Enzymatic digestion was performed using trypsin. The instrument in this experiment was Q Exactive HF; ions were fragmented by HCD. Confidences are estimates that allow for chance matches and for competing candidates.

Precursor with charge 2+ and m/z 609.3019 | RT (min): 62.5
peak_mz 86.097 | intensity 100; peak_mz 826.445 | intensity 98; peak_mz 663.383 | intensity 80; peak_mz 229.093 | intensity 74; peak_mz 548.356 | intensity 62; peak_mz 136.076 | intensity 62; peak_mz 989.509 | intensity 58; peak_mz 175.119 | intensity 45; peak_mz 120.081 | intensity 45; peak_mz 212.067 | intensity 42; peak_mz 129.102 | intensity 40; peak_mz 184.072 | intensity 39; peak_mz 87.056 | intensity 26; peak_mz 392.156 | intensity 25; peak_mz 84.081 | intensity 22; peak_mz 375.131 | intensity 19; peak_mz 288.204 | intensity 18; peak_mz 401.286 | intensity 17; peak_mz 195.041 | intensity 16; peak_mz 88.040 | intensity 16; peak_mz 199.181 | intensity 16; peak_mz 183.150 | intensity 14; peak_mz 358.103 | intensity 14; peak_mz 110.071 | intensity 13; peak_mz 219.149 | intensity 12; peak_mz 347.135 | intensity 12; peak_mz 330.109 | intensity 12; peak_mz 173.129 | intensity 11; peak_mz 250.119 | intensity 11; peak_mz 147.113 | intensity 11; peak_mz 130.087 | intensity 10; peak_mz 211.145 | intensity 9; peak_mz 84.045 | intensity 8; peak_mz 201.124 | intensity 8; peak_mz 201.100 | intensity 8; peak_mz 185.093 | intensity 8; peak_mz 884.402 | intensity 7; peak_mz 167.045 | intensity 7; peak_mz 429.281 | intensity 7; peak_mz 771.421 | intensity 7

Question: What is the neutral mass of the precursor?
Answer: Taking the proton mass 1.00728 off the m/z and then multiplying by 2 gives 1216.589 Da.

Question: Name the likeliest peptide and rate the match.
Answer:
1. NNYYDFLIR (high)

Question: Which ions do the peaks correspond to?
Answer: imm L/I (86.097); a1 (87.056); imm D (88.040); imm F (120.081); imm Y (136.076); y1 (175.119); a2 (201.100); b2-17 (212.067); b2 (229.093); y2 (288.204); b3-17 (375.131); b3 (392.156); y3 (401.286); y4 (548.356); y5 (663.383); y6 (826.445); y7 (989.509)

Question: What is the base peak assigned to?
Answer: m/z 86.097 is assigned as imm L/I, that is, the immonium ion of leucine or isoleucine.

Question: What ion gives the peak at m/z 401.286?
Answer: Identity of m/z 401.286: y3 - the last 3 residues (LIR), charge 1+.